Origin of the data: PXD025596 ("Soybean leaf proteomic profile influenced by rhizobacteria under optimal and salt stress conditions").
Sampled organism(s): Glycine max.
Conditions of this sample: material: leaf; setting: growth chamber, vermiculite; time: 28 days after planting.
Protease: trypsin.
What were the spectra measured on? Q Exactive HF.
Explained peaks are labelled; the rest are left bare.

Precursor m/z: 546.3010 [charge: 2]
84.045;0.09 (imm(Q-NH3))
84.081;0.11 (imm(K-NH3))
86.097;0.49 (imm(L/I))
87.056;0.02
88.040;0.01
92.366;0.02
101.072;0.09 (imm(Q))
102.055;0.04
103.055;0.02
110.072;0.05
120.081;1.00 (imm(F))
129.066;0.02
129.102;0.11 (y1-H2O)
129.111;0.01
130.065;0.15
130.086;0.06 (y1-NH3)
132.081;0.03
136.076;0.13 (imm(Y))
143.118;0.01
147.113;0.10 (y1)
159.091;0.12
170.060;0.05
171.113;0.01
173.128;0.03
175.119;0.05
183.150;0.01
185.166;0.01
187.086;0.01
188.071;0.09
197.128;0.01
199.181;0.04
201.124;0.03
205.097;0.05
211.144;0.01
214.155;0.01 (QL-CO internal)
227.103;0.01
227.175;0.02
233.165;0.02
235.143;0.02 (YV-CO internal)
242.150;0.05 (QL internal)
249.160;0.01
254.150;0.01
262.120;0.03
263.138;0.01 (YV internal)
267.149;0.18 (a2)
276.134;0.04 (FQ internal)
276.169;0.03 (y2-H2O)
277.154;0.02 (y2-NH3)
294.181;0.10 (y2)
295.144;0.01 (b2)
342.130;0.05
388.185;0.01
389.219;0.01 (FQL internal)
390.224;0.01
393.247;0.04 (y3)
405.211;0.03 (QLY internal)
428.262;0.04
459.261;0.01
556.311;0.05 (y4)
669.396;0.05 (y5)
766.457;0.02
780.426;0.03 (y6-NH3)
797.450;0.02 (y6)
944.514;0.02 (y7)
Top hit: FFQLYVFK
Certainty: near certain
Elemental formula: C58H78N10O11 | Calculated monoisotopic mass: 1090.5852 Da | Intensity explained: 72% | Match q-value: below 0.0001 | Neutral mass: 1090.587 Da